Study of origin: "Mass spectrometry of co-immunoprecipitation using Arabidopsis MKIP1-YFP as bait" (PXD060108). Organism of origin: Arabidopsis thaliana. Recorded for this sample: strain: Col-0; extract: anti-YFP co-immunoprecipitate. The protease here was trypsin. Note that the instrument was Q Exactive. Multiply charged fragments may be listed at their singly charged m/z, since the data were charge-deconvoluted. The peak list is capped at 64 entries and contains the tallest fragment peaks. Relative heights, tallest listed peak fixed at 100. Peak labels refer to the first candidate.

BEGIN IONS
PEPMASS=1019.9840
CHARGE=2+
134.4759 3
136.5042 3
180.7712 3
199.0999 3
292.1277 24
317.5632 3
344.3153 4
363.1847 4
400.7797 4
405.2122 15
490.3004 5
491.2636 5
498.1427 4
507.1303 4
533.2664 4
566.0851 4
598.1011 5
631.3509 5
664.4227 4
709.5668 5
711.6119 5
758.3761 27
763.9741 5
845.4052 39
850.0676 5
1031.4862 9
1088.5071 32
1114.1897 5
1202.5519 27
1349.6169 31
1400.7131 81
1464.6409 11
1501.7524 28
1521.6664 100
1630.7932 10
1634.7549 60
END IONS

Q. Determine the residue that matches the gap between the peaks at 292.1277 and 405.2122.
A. Difference 113.0845, in line with leucine or isoleucine (L/I) (residue mass 113.0841).

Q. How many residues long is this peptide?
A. Residues: 19.

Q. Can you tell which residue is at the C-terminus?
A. That is arginine (R).

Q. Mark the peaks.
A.
292.13,b3
405.21,b4
758.38,y7
845.41,y8
1031.49,y9
1088.51,y10
1202.55,y11
1349.62,y12
1464.64,y13
1521.67,y14
1634.75,y15

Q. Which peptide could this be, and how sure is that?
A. YGAIIGDFNGWSPTENAAR
Match probability: 0.99

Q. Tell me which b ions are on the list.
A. b3 and b4.

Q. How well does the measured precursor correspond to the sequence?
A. A theoretical m/z of 1019.9845 puts the error at -0.5 ppm.

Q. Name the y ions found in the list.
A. y7, y8, y9, y10, y11, y12, y13, y14 and y15.